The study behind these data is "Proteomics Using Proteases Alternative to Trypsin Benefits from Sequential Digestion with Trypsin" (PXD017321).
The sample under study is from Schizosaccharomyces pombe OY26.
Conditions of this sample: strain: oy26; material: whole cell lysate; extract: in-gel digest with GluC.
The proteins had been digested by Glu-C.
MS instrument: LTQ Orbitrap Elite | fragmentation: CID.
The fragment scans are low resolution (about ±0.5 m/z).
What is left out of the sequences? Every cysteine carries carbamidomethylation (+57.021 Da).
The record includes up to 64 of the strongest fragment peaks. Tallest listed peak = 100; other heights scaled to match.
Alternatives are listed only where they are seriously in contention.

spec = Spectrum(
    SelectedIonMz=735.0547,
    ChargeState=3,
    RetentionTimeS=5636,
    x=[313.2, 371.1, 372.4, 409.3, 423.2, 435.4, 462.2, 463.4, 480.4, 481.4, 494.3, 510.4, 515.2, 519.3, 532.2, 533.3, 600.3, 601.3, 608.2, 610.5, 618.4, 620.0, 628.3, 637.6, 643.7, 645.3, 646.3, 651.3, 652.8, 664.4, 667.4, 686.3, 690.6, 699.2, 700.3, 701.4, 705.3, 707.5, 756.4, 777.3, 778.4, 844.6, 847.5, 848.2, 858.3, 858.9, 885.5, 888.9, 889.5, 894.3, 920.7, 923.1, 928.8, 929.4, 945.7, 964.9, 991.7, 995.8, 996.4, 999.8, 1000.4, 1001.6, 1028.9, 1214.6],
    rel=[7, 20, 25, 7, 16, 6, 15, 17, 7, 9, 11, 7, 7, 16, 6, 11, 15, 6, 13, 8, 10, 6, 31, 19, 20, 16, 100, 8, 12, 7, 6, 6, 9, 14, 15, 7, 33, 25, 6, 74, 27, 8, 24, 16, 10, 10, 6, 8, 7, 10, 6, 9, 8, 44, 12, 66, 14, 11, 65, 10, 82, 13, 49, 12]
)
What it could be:
#1 VLTIDEN(deam)GKDKIVPGLYAAGE: leaning
Precursor neutral mass: 2202.142 Da
Fragment assignments: 510.4 -> y5 | 777.3 -> y8 | 888.9 -> y17 2+ | 945.7 -> y18 2+ | 996.4 -> y19 2+ | 1214.6 -> b11 | 847.5 -> b16 2+ | 929.4 -> b17 2+ | 964.9 -> b18 2+ | 1000.4 -> b19 2+ | 1028.9 -> b20 2+ | 686.3 -> b20 3+ | 409.3 -> b4-H2O | 778.4 -> y8 M+1